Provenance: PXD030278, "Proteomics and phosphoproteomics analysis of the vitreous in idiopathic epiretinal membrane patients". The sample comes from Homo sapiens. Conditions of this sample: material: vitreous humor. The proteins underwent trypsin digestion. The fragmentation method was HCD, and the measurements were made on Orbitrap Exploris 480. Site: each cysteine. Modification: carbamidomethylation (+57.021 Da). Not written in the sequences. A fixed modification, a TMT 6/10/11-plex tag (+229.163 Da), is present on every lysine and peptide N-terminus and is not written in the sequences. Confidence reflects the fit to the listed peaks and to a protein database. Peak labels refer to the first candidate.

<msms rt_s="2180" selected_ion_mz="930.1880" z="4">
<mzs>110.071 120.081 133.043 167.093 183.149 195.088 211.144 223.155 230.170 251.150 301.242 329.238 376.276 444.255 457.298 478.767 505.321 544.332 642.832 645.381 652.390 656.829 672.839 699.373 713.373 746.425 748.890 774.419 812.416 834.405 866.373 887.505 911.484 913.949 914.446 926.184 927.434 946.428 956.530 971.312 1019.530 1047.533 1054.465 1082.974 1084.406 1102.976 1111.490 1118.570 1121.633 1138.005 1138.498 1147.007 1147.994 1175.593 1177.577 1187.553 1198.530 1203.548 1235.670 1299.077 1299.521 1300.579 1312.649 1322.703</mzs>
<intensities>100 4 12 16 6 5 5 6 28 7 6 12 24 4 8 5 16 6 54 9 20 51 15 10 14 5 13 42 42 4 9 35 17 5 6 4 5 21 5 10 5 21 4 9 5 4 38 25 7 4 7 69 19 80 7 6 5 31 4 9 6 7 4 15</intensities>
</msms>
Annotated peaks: 376.276 -> y1 +K | 505.321 -> y2 +E | 652.390 -> y3 +F | 812.416 -> y4 +C | 911.484 -> y5 +V | 1121.633 -> y7 +PL | 1235.670 -> y9 +GG | 1322.703 -> y10 +S | 946.428 -> y15^2+ | 1054.465 -> y17^2+ +TD | 1082.974 -> y18^2+ +G | 1111.490 -> y19^2+ +G | 1147.007 -> y20^2+ +A | 1203.548 -> y21^2+ +L | 1300.579 -> y23^2+ +GH | 329.238 -> b1 +V | 457.298 -> b2 +Q | 544.332 -> b3 +S | 645.381 -> b4 +T | 774.419 -> b5 +E | 887.505 -> b6 +L | 1047.533 -> b7 +C | 1118.570 -> b8 +A | 1175.593 -> b9 +G | 1312.649 -> b10 +H | 656.829 -> b10^2+ | 713.373 -> b11^2+ +L | 748.890 -> b12^2+ +A | 913.949 -> b16^2+ | 1198.530 -> b21^2+ | 1299.077 -> b24^2+ +SGG | 1102.976 -> y19-NH3^2+ | 1138.005 -> y20-H2O^2+ | 1138.498 -> y20-NH3^2+ | 301.242 -> a1 | 746.425 -> a5 | 167.093 -> int GH-CO | 183.149 -> int PL-CO | 195.088 -> int GH | 211.144 -> int PL | 223.155 -> int HL-CO | 251.150 -> int HL | 110.071 -> immonium H | 120.081 -> immonium F | 133.043 -> immonium C(cam) | 230.170 -> whole tag | 914.446 -> b16^2+ isotope
Sequences that fit:
1. VQSTELCAGHLAGGTDSCQGDSGGPLVCFEK plus a sodium ion in place of a proton (+21.982 Da), site not determined - good
Protein match: Plasminogen (PLG, P00747); Organism: Homo sapiens; Precursor neutral mass: 3716.723 Da